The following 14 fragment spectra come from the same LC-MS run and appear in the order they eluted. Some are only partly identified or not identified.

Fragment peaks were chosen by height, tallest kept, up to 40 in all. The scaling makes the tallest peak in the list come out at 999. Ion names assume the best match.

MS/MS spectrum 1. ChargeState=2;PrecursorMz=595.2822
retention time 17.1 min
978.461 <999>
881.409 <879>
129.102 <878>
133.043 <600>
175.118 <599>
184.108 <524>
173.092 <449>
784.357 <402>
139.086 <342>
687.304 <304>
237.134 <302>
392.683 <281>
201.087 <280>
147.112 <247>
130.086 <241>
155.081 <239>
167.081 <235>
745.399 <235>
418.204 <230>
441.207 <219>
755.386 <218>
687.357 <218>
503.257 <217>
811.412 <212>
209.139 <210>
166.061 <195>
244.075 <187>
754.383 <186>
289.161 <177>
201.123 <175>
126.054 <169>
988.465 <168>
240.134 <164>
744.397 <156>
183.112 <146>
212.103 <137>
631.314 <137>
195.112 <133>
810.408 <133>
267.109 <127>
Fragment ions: 155.081 = int. PG; 175.118 = y1; 184.108 = a2; 195.112 = int. PP; 212.103 = b2; 289.161 = y2; 392.683 = y7++; 418.204 = y3; 441.207 = y8++; 503.257 = b5; 687.304 = y6; 784.357 = y7; 881.409 = y8; 978.461 = y9
Leading candidate: (+57.02)-GPPPPPGDENR
ID confidence: moderate
Could also be: none in contention

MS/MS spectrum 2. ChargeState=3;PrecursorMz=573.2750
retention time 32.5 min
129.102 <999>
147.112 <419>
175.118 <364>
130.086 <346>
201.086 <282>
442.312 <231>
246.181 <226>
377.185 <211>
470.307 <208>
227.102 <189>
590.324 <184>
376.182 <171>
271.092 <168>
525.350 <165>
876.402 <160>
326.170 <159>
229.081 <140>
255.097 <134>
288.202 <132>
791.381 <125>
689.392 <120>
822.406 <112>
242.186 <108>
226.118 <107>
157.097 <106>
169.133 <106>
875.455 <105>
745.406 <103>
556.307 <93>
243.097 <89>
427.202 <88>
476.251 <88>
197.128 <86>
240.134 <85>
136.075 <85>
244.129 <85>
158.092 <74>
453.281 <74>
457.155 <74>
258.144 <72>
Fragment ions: 129.102 = y1-H2O; 130.086 = y1-NH3; 147.112 = y1; 201.086 = a2; 229.081 = b2; 246.181 = y2; 745.406 = y7
Leading candidate: (+26.02)-SDEDKDKEGEALEVK
ID confidence: very low
Could also be: none in contention

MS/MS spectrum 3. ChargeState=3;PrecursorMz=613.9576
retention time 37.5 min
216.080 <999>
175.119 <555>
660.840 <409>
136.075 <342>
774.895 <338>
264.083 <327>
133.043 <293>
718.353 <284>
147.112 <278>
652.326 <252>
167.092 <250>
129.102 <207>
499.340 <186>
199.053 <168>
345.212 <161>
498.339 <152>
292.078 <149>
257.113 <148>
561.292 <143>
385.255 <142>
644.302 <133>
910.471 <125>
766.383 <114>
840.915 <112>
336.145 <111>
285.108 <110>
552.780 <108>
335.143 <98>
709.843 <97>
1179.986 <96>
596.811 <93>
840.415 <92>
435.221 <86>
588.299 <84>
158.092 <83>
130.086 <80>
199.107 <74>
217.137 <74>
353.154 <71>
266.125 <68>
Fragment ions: 133.043 = a1; 158.092 = y1-NH3; 175.119 = y1; 264.083 = a2; 266.125 = int. AH(+57.02); 292.078 = b2; 385.255 = y3; 552.780 = y8-NH3++; 561.292 = y8++; 588.299 = y9-NH3++; 596.811 = y9++; 652.326 = y10-NH3++; 660.840 = y10++; 709.843 = y11-NH3++; 718.353 = y11++; 766.383 = y12-NH3++; 774.895 = y12++; 840.415 = y13++; 840.915 = y13++ isotope; 910.471 = y7-NH3
Leading candidate: C(+57.02)MIDQAH(+57.02)QEERPIR
ID confidence: moderate
Could also be: none in contention

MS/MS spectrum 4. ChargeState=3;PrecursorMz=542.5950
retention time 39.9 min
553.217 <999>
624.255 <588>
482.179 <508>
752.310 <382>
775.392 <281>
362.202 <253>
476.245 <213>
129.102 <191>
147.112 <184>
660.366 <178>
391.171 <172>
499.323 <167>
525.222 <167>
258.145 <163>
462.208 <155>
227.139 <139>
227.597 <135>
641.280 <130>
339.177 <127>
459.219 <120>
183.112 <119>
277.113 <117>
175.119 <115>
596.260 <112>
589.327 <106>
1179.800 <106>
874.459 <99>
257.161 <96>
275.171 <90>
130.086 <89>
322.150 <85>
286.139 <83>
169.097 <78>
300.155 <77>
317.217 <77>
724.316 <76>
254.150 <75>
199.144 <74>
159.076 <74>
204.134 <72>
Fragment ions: 129.102 = y1-H2O; 130.086 = y1-NH3; 147.112 = y1; 159.076 = int. GT; 257.161 = y2-H2O; 258.145 = y2-NH3; 275.171 = y2; 277.113 = b5++; 286.139 = int. VDA; 300.155 = int. DAL; 322.150 = b3; 362.202 = y3; 459.219 = y4-NH3; 476.245 = y4; 482.179 = b4; 525.222 = a5; 553.217 = b5; 589.327 = y5; 596.260 = a6; 624.255 = b6; 660.366 = y6; 724.316 = a7; 752.310 = b7; 775.392 = y7; 874.459 = y8
Leading candidate: (+26.02)-HGTC(+57.02)AAQVDALNSQK
ID confidence: high
Could also be: none in contention

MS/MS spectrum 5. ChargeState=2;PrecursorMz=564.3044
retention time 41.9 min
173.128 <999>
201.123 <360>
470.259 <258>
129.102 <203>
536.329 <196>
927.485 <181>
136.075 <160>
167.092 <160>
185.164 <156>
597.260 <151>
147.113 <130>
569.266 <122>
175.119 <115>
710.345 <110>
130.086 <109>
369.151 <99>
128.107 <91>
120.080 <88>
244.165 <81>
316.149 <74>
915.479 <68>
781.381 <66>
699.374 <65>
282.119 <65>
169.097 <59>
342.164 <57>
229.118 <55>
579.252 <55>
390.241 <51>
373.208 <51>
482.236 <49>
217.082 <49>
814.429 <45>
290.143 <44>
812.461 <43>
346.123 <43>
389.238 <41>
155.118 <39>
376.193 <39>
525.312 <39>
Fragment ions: 129.102 = y1-H2O; 130.086 = y1-NH3; 147.113 = y1; 173.128 = a2; 201.123 = b2; 229.118 = int. DL; 282.119 = int. SH(+57.02); 316.149 = b3; 369.151 = int. SSH(+57.02); 482.236 = int. LSSH(+57.02); 525.312 = y4; 699.374 = y6; 812.461 = y7; 927.485 = y8
Leading candidate: TVDLSSH(+57.02)LAK
ID confidence: moderate
Could also be: none in contention

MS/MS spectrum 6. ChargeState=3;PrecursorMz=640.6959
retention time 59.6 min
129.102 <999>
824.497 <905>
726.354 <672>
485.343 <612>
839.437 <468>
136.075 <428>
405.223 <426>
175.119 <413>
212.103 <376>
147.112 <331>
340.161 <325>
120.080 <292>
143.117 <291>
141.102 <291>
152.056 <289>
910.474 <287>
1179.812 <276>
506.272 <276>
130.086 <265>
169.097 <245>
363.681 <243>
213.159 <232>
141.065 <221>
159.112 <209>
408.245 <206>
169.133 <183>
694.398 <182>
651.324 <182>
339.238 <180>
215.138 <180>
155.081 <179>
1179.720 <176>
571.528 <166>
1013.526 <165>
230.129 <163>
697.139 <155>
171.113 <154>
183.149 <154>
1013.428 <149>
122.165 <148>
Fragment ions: 129.102 = y1-H2O; 130.086 = y1-NH3; 136.075 = imm Y; 141.102 = a2; 143.117 = int. AV-CO; 147.112 = y1; 169.097 = b2; 171.113 = int. AV; 212.103 = int. PN; 339.238 = int. PLK; 340.161 = int. PNQ; 363.681 = b7++; 405.223 = b4; 485.343 = y4; 506.272 = b5; 651.324 = b6-H2O; 726.354 = b7; 824.497 = y7; 839.437 = b8; 910.474 = b9
Leading candidate: (+26.02)-AAVHTYGIASVPNQPLKK
ID confidence: high
Could also be: none in contention

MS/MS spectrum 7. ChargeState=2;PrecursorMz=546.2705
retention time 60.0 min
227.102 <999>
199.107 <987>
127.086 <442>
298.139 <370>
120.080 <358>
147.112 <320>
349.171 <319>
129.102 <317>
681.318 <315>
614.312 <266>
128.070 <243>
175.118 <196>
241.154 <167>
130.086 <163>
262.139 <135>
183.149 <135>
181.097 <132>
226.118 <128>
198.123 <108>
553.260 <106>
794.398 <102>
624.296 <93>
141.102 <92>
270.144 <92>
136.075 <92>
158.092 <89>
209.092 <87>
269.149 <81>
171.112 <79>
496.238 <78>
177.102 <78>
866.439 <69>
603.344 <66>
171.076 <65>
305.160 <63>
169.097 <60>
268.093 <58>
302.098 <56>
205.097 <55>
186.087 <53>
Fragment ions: 120.080 = imm F; 128.070 = a1; 129.102 = y1-H2O; 130.086 = y1-NH3; 147.112 = y1; 171.112 = int. LG; 177.102 = int. GF-CO; 186.087 = int. GAG; 199.107 = a2; 205.097 = int. GF; 209.092 = b2-H2O; 227.102 = b2; 262.139 = y2; 270.144 = a3; 298.139 = b3; 349.171 = y3; 496.238 = y4; 553.260 = y5; 624.296 = y6; 681.318 = y7; 794.398 = y8
Leading candidate: (+26.02)-EAALGAGFSDK
ID confidence: high
Could also be: none in contention

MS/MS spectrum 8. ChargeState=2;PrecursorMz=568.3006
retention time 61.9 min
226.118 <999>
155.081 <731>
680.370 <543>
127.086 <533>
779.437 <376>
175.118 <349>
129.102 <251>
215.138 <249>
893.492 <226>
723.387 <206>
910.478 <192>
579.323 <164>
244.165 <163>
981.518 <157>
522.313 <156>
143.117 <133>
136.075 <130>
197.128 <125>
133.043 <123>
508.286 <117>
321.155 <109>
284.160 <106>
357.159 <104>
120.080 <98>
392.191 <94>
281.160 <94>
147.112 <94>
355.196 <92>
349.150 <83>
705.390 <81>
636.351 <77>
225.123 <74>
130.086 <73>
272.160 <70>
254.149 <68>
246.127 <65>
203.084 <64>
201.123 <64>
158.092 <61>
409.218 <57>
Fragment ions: 127.086 = a2; 136.075 = imm Y; 155.081 = b2; 158.092 = y1-NH3; 175.118 = y1; 201.123 = int. VT; 203.084 = int. AM; 226.118 = b3; 254.149 = int. VTA-H2O; 272.160 = int. VTA; 321.155 = y2-NH3; 357.159 = b4; 392.191 = y3-NH3; 409.218 = y3; 508.286 = y4; 579.323 = y5; 680.370 = y6; 779.437 = y7; 910.478 = y8; 981.518 = y9
Leading candidate: (+26.02)-GAAMVTAVAYR
ID confidence: high
Could also be: none in contention

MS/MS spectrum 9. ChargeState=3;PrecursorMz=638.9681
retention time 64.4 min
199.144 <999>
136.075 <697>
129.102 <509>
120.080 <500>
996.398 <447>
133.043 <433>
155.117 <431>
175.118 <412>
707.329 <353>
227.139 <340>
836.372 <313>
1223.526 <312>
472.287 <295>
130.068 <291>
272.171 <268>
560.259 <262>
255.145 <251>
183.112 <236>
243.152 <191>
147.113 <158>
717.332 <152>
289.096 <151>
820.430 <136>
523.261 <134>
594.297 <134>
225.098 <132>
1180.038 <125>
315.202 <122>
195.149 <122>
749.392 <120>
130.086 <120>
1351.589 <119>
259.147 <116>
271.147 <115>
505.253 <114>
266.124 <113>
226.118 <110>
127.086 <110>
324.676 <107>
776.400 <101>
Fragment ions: 120.080 = imm F; 133.043 = imm C(cam); 175.118 = y1; 199.144 = a2; 225.098 = int. SH; 226.118 = int. QP; 227.139 = b2; 255.145 = y2-NH3; 266.124 = int. HQ; 272.171 = y2; 289.096 = int. C(+57.02)Q; 560.259 = y4; 707.329 = y5; 749.392 = b7; 820.430 = b8; 836.372 = y6; 996.398 = y7; 1223.526 = y10; 1351.589 = y11
Leading candidate: (+26.02)-TVLSHQGAVC(+57.02)EFC(+57.02)QPR
ID confidence: high
Could also be: none in contention

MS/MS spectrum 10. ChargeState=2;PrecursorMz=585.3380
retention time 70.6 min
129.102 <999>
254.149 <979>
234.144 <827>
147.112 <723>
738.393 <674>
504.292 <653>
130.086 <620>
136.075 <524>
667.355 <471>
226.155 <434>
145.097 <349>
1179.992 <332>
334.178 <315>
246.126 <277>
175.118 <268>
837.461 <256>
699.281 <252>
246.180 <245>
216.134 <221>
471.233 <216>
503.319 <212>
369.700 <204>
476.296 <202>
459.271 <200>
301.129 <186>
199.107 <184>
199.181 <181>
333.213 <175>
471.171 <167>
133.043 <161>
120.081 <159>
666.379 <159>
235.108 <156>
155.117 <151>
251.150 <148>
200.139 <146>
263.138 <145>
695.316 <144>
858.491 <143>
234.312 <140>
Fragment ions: 129.102 = y1-H2O; 130.086 = y1-NH3; 136.075 = imm Y; 147.112 = y1; 216.134 = y2-H2O; 226.155 = a2; 234.144 = y2; 235.108 = int. YA; 251.150 = int. LH; 254.149 = b2; 301.129 = int. HY; 333.213 = y3; 334.178 = b5++; 369.700 = b6++; 471.233 = int. HYAV; 476.296 = a4; 503.319 = y5; 504.292 = b4; 666.379 = y6; 667.355 = b5; 738.393 = b6; 837.461 = b7
Leading candidate: (+26.02)-LNLHYAVVSK
ID confidence: high
Could also be: none in contention

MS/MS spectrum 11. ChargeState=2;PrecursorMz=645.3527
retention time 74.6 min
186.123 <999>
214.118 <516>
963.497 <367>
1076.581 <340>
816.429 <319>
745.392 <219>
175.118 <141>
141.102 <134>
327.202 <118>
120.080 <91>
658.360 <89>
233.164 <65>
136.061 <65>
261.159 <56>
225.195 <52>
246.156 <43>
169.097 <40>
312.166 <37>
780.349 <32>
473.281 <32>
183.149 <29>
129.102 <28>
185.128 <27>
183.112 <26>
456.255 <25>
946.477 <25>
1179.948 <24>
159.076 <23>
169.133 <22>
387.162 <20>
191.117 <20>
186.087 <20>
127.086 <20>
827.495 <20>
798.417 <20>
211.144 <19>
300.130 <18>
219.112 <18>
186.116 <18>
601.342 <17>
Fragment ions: 120.080 = imm F; 159.076 = int. AS; 175.118 = y1; 185.128 = int. LA; 186.087 = int. GQ; 186.123 = a2; 191.117 = int. FA-CO; 214.118 = b2; 219.112 = int. FA; 233.164 = int. LF-CO; 246.156 = y2; 261.159 = int. LF; 300.130 = int. GQN; 327.202 = b3; 387.162 = int. SGQN; 456.255 = b4-H2O; 473.281 = y4; 601.342 = y5; 658.360 = y6; 745.392 = y7; 798.417 = y8-H2O; 816.429 = y8; 946.477 = y9-NH3; 963.497 = y9; 1076.581 = y10
Leading candidate: (+57.02)-GVLFASGQNLAR
ID confidence: moderate
Could also be: none in contention

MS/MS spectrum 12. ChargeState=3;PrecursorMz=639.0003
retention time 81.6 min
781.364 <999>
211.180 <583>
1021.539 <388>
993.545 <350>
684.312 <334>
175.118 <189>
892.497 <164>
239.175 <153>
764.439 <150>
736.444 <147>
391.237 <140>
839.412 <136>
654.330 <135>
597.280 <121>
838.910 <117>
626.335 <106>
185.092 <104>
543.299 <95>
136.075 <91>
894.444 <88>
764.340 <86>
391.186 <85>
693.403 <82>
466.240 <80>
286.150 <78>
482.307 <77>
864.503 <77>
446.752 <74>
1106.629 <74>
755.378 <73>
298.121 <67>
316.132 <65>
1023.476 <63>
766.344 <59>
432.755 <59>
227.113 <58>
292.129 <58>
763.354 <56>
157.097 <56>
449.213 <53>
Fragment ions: 136.075 = imm Y; 157.097 = int. PS-CO; 175.118 = y1; 185.092 = int. PS; 211.180 = a2; 239.175 = b2; 286.150 = y2-NH3; 292.129 = int. YQ; 298.121 = int. PSM-H2O; 316.132 = int. PSM; 391.186 = y6++; 446.752 = b8++; 449.213 = y3-NH3; 466.240 = y3; 482.307 = b4; 597.280 = y4; 684.312 = y5; 693.403 = b6; 736.444 = a7; 763.354 = y6-H2O; 764.340 = y6-NH3; 764.439 = b7; 781.364 = y6; 838.910 = y14++; 839.412 = y14++ isotope; 864.503 = a8; 892.497 = b8; 894.444 = y7; 993.545 = a9; 1021.539 = b9
Leading candidate: (+26.02)-VLSRPNAQELPSMYQR
ID confidence: moderate
Could also be: none in contention

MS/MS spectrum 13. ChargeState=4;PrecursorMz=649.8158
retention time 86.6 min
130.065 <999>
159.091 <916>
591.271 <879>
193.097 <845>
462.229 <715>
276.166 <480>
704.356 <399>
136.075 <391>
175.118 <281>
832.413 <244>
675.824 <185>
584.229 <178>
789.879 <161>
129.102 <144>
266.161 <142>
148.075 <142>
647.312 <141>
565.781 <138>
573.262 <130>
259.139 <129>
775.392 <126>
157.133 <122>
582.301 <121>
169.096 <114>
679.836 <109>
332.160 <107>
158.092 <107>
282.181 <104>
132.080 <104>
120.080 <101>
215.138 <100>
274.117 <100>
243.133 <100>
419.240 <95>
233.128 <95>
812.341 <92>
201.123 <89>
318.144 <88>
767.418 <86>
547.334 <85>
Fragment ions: 136.075 = imm Y; 158.092 = y1-NH3; 159.091 = imm W; 169.096 = int. PA; 175.118 = y1; 193.097 = a1; 215.138 = int. LE-CO; 243.133 = int. LE; 259.139 = y2-NH3; 266.161 = int. HK; 276.166 = y2; 282.181 = int. PAL; 318.144 = b2; 419.240 = int. PALH; 462.229 = y4; 547.334 = int. PALHK; 573.262 = y5-H2O; 584.229 = int. PENQD; 591.271 = y5; 675.824 = b11++; 704.356 = y6; 767.418 = b6; 775.392 = y7; 789.879 = b13++; 832.413 = y8
Leading candidate: (+57.02)-YPALHKPENQDIDWGALEGETR
ID confidence: moderate
Could also be: none in contention

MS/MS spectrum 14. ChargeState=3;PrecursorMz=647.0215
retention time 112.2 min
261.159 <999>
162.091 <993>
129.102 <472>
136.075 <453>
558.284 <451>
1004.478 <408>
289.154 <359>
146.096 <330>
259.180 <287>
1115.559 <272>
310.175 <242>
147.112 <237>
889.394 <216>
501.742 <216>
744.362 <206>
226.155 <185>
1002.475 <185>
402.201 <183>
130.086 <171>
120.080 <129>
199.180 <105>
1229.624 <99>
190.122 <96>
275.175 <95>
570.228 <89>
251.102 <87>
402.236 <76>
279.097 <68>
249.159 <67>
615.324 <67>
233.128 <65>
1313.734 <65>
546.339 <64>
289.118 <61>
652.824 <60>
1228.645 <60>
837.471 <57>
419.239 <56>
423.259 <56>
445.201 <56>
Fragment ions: 129.102 = y1-H2O; 130.086 = y1-NH3; 136.075 = imm Y; 147.112 = y1; 261.159 = a2; 289.154 = b2; 310.175 = y2; 402.236 = b3; 423.259 = y3; 546.339 = int. LLYR; 570.228 = int. PGHYD
Leading candidate: (+26.02)-VYLLYRPGHYDILYK
ID confidence: very low
Could also be: none in contention

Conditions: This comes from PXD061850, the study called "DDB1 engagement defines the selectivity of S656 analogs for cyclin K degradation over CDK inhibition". The origin of the sample is Homo sapiens. Sample conditions: strain: OCI-AML5; material: cells. The proteins underwent trypsin digestion. The spectra come from Q Exactive HF, and fragmentation was by HCD.